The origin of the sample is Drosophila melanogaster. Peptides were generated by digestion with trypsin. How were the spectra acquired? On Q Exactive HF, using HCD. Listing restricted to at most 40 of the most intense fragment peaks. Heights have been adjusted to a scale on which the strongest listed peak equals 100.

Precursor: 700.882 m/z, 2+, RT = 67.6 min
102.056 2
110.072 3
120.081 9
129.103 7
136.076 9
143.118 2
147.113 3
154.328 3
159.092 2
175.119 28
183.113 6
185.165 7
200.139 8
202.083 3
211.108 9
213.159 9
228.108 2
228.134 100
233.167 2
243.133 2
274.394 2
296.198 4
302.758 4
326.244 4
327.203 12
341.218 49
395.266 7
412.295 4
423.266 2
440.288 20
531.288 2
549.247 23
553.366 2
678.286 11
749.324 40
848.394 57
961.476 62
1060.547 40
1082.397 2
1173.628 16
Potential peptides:
1. LNIVIVAEGAMDR	0.99
Bond coverage: 8 of 12 | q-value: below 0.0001 | Measured neutral mass: 1399.749 Da
Identified fragments:
b2	228.134
y9	961.476
y8	848.394
b3	341.218
y10	1060.547
y7	749.324
y1	175.119
y5	549.247
b4	440.288
y11	1173.628
int(NIV)	327.203
y6	678.286
int(IV)	213.159
b2-NH3	211.108
a2	200.139
int(IV-CO)	185.165
a4	412.295
int(IVI)	326.244
b5	553.366
Imm-E	102.056